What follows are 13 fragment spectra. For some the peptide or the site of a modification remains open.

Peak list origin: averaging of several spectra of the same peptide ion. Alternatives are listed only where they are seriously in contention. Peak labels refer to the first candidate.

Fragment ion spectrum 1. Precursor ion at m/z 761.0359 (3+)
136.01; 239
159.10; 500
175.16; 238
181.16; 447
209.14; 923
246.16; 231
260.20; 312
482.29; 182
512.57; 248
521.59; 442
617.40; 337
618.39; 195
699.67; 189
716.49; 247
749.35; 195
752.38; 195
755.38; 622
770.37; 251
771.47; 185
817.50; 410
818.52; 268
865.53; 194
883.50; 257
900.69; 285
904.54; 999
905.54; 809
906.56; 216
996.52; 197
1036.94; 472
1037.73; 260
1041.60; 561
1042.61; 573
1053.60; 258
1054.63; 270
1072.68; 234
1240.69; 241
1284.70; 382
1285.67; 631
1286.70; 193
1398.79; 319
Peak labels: W immonium at 159.10, y_1+ at 175.16, a_2+ at 181.16, b_2+ at 209.14, y_2+ at 246.16, b_4+ at 482.29, b_17+++ at 617.40, y_5+ at 618.39, b_7-H2O+ at 752.38, precursor-H2O+++ at 755.38, b_7+ at 770.37, y_7+ at 818.52, b_8-H2O+ at 865.53, b_8+ at 883.50, y_16++ at 900.69, y_8+ at 905.54, y_8+ iso1 at 906.56, b_9+ at 996.52, y_18++ at 1036.94, y_9+ at 1042.61, b_10+ at 1053.60, y_19++ at 1072.68, y_11+ at 1285.67, y_11+ iso1 at 1286.70, y_12+ at 1398.79
Sequences that fit:
* HAC(+57.02)ISNSIIGWHSTVGQ(+0.98)WAR (0.98)

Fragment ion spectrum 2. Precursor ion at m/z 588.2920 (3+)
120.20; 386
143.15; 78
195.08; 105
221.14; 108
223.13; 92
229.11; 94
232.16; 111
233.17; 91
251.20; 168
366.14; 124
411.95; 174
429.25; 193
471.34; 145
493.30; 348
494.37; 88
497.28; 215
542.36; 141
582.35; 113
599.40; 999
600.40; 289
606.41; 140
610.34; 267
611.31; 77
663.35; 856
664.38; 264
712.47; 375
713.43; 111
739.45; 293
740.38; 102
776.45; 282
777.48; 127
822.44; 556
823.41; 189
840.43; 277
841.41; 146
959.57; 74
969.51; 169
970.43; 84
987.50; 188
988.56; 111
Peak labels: F immonium at 120.20, a_2+ at 223.13, y_2+ at 232.16, b_2+ at 251.20, b_3+ at 366.14, b_7-H2O++ at 411.95, y_4+ at 493.30, b_4+ at 497.28, y_5+ at 606.41, b_5+ at 610.34, b_5+ iso1 at 611.31, y_6+ at 663.35, y_6+ iso1 at 664.38, b_6+ at 739.45, b_6+ iso1 at 740.38, y_7+ at 776.45, y_7+ iso1 at 777.48, b_7-H2O+ at 822.44, b_7-H2O+ iso1 at 823.41, b_7+ at 840.43, b_7+ iso1 at 841.41, a_8+ at 959.57, b_8-H2O+ at 969.51, b_8-H2O+ iso1 at 970.43, b_8+ at 987.50, b_8+ iso1 at 988.56
Sequences that fit:
* HIDMLETFLGINM(+15.99)GR (0.99)

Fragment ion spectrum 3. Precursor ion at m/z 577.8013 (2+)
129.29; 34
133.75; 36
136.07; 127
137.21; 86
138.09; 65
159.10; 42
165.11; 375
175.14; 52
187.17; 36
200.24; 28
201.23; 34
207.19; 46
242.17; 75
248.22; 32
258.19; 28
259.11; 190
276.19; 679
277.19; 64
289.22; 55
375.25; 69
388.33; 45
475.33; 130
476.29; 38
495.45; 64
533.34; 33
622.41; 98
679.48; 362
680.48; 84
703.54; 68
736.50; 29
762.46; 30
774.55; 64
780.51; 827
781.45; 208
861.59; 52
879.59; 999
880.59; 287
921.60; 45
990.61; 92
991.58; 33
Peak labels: y_1+ at 175.14, a_2+ at 248.22, b_2-H2O+ at 258.19, b_2-NH3+ at 259.11, b_2+ at 276.19, y_3+ at 289.22, b_3+ at 375.25, y_4+ at 388.33, y_5+ at 475.33, b_4+ at 476.29, b_5+ at 533.34, y_6+ at 622.41, y_7+ at 679.48, y_8-H2O+ at 762.46, y_8+ at 780.51, y_8+ iso1 at 781.45, y_9-H2O+ at 861.59, y_9+ at 879.59, y_9+ iso1 at 880.59, y_10-NH3+ at 990.61, y_10-NH3+ iso1 at 991.58
Sequences that fit:
* FQVTGFSVGGR (0.99)

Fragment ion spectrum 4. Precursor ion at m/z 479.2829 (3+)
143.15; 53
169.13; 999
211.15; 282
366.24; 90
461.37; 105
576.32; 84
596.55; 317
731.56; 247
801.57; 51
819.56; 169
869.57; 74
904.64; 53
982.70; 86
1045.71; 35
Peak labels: y_7++ at 366.24, y_11++ at 596.55, y_7+ at 731.56, b_10-H2O+ at 1045.71
Sequences that fit:
* IMPILHDVSGIIK (0.60)

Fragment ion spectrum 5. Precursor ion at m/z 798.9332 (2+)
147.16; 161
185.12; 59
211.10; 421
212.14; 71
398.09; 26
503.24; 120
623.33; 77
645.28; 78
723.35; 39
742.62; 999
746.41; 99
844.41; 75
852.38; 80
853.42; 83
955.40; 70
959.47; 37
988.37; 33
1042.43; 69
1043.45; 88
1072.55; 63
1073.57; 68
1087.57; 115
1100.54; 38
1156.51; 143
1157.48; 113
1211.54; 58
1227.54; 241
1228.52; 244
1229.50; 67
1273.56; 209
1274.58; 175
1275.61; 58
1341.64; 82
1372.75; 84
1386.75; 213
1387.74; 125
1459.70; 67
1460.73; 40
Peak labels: y_1+ at 147.16, b_2+ at 211.10, y_5+ at 503.24, y_14++ at 742.62, y_8+ at 844.41, b_8+ at 852.38, y_10+ at 1072.55, y_12+ at 1273.56, y_12+ iso1 at 1274.58, y_13+ at 1386.75, y_13+ iso1 at 1387.74
Sequences that fit:
* IPLSNNNVIEEGLGK (0.99)

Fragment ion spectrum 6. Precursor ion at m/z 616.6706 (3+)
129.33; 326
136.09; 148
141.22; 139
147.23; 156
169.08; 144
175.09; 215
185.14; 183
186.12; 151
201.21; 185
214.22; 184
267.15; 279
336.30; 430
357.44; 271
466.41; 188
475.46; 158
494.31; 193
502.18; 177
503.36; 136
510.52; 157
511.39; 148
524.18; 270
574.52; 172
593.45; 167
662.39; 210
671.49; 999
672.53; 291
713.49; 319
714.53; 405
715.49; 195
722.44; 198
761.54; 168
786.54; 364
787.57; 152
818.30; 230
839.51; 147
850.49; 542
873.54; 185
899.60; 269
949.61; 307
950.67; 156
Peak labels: y_1+ at 175.09, b_2+ at 267.15, y_6++ at 336.30, b_9-H2O++ at 466.41, b_9++ at 475.46, b_4+ at 494.31, y_4+ at 503.36, y_5+ at 574.52, b_5+ at 593.45, y_6+ at 671.49, y_6+ iso1 at 672.53, b_6+ at 722.44, y_7+ at 786.54, y_7+ iso1 at 787.57, b_8+ at 850.49, y_8+ at 899.60, b_9+ at 949.61, b_9+ iso1 at 950.67
Sequences that fit:
* HENLVEAGVIDPAKVTR (0.99)

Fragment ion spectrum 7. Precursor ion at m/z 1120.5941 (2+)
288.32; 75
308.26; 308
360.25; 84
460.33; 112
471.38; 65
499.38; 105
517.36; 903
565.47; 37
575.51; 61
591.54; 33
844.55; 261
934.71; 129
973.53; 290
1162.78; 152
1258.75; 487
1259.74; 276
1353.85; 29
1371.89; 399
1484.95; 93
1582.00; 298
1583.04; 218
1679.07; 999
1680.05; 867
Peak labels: y_2+ at 288.32, y_4-H2O+ at 499.38, y_4+ at 517.36, y_7+ at 844.55, y_8+ at 973.53, y_11+ at 1258.75, y_11+ iso1 at 1259.74, y_12-H2O+ at 1353.85, y_12+ at 1371.89, y_13+ at 1484.95, y_14+ at 1582.00, y_14+ iso1 at 1583.04, y_15+ at 1679.07, y_15+ iso1 at 1680.05
Sequences that fit:
* FDEGLPPILTALEVLDNN(+0.98)IR (0.55)
* FDEGLPPILTALEVLDN(+0.98)NIR (0.35)
The fragments leave the site open.

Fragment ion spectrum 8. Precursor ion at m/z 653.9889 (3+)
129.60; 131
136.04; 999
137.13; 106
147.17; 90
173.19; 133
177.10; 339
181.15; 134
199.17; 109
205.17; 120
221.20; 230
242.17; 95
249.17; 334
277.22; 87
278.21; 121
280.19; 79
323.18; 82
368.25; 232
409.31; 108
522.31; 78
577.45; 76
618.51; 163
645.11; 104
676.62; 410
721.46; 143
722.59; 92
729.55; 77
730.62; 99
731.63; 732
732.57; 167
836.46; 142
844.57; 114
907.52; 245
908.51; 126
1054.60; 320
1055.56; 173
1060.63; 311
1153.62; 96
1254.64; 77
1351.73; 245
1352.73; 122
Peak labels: Y immonium at 136.04, y_1+ at 147.17, a_2+ at 177.10, b_2+ at 205.17, y_2+ at 278.21, b_3+ at 368.25, y_4+ at 522.31, y_10++ at 577.45, y_12++ at 676.62, y_6+ at 721.46, y_13-H2O++ at 731.63, y_7+ at 836.46, y_8+ at 907.52, y_8+ iso1 at 908.51, y_9+ at 1054.60, y_9+ iso1 at 1055.56, y_10+ at 1153.62, y_11+ at 1254.64, y_12+ at 1351.73, y_12+ iso1 at 1352.73
Sequences that fit:
* GFYIQPTVFADAKDEMK (0.99)

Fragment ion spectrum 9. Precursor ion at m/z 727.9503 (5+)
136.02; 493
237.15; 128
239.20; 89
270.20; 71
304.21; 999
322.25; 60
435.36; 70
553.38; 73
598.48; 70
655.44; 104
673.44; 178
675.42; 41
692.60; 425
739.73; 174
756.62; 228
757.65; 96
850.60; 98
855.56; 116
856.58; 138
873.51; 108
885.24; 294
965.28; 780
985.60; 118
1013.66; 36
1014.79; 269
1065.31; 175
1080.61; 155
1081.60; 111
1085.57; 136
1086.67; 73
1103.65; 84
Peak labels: Y immonium at 136.02, y_2+ at 304.21, b_4-H2O+ at 435.36, b_5-H2O+ at 598.48, b_6-H2O+ at 655.44, b_6+ at 673.44, y_11++ at 692.60, y_18+++ at 739.73, y_12++ at 756.62, b_8-H2O+ at 855.56, y_7+ at 856.58, b_8+ at 873.51, y_14++ at 885.24, y_15++ at 965.28, y_16++ at 1014.79, y_17++ at 1065.31, b_10-H2O+ at 1085.57, b_10-H2O+ iso1 at 1086.67, b_10+ at 1103.65
Sequences that fit:
* ITHTYGLSETYGPSTVC(+57.02)AWKPEWDRLPADER (0.90)

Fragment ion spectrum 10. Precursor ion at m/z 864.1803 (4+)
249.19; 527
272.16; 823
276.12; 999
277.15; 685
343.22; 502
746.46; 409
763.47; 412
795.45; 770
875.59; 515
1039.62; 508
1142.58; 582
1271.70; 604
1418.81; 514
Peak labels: b_2+ at 276.12, b_9+ at 875.59, y_10+ at 1142.58, y_11+ at 1271.70, y_12+ at 1418.81
Sequences that fit:
* FQSSAVAALQEASEAYLVGLFEDTNLC(+57.02)AIHAK (0.60)

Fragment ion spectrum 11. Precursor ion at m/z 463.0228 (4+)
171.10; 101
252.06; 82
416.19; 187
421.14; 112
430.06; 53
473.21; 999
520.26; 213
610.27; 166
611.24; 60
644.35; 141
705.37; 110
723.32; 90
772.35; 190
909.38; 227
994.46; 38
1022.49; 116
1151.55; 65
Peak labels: y_3+ at 416.19, y_4+ at 473.21, y_7+ at 772.35, y_9+ at 1022.49, y_10+ at 1151.55
Sequences that fit:
* IIKPFVEHLEGIGLQR (0.90)

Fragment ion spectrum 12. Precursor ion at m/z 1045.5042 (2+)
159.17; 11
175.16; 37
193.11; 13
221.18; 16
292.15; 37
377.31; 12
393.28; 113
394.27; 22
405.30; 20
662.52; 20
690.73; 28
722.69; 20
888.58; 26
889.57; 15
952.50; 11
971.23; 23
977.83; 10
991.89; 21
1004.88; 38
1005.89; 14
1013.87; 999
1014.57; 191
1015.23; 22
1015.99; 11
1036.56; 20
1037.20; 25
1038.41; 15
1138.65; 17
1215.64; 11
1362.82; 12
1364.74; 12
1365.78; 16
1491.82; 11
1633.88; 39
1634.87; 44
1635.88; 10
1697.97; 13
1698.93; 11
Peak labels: y_1+ at 175.16, a_2+ at 193.11, b_2+ at 221.18, b_3+ at 292.15, y_3+ at 393.28, y_3+ iso1 at 394.27, b_4+ at 405.30, y_12++ at 722.69, y_8+ at 952.50, b_10+ at 1138.65, b_12+ at 1364.74
Sequences that fit:
* GYALLEFSTRPEAM(+15.99)DAFR (0.90)

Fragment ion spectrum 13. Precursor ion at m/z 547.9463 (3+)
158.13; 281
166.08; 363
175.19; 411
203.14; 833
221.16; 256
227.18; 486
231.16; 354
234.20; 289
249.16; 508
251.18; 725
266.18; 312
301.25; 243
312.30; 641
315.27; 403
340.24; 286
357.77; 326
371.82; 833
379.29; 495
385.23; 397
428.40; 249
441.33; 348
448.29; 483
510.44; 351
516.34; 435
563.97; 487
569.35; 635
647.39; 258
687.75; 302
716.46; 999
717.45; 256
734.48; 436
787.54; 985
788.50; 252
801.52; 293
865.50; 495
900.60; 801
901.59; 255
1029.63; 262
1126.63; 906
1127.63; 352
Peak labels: y_1-NH3+ at 158.13, y_1+ at 175.19, y_3++ at 221.16, b_2-NH3+ at 234.20, b_2+ at 251.18, y_7+++ at 301.25, y_2+ at 312.30, b_6++ at 371.82, b_3+ at 379.29, b_7++ at 428.40, y_3+ at 441.33, y_12+++ at 510.44, b_4+ at 516.34, y_9++ at 563.97, y_4+ at 569.35, y_5+ at 716.46, y_5+ iso1 at 717.45, b_12++ at 734.48, y_6+ at 787.54, y_6+ iso1 at 788.50, y_7+ at 900.60, y_7+ iso1 at 901.59, y_8+ at 1029.63, y_9+ at 1126.63, y_9+ iso1 at 1127.63
Sequences that fit:
* IHQHPELAFQEHR (0.99)

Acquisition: This one is from Zea mays. Fragmentation by HCD. Fragments were measured at unit resolution, so match them within 0.5 m/z.